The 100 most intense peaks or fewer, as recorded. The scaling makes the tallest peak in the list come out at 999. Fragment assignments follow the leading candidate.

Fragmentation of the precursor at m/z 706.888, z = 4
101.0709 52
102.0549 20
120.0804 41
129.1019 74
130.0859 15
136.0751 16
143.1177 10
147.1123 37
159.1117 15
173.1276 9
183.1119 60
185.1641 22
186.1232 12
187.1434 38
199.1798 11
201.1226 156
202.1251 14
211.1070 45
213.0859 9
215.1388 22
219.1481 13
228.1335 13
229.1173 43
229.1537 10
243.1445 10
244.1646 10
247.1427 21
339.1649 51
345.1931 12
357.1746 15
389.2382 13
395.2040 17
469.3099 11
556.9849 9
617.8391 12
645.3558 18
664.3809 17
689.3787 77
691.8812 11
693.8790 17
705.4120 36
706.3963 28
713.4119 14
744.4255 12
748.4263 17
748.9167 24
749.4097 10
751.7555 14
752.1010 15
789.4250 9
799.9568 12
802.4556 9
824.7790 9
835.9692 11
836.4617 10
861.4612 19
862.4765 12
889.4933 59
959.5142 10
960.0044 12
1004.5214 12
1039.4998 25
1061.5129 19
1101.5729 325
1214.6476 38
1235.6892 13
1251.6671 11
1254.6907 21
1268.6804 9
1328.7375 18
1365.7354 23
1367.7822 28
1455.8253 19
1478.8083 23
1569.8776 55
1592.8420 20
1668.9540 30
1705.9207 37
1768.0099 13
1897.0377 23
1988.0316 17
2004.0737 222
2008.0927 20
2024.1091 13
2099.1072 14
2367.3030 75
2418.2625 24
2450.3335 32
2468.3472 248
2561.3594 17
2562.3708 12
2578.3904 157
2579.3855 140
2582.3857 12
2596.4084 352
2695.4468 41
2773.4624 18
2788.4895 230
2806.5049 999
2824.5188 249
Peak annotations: 2596.41: y21; 2824.52: prec; 2578.39: y21-H2O; 201.12: a2; 2579.39: y21-H2O iso1; 689.38: b6; 211.11: b2-H2O; 229.12: b2; 120.08: F immonium; 2695.45: y22; 102.05: a1; 136.08: Y immonium; 202.13: a2 iso1; 802.46: b7
Putative peptide: EVFLISLM[Oxidation]VLSTLYM[Oxidation]VVLLC[Carbamidomethyl]RHR (45%); else something else (55%)
Precursor neutral mass: 2823.523 Da

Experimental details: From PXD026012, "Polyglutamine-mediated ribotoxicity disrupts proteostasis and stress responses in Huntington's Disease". Species listed for the study: Homo sapiens and Mus musculus. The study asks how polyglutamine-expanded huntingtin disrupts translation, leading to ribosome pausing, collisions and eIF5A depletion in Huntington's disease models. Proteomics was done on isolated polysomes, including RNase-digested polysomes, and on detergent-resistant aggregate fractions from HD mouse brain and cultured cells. Conditions of this sample: method: HCD, Orbitrap MS/MS peak list (MaxQuant). The proteins underwent trypsin digestion. Processing: isotope clusters collapsed and converted to charge 1; other peaks left as measured.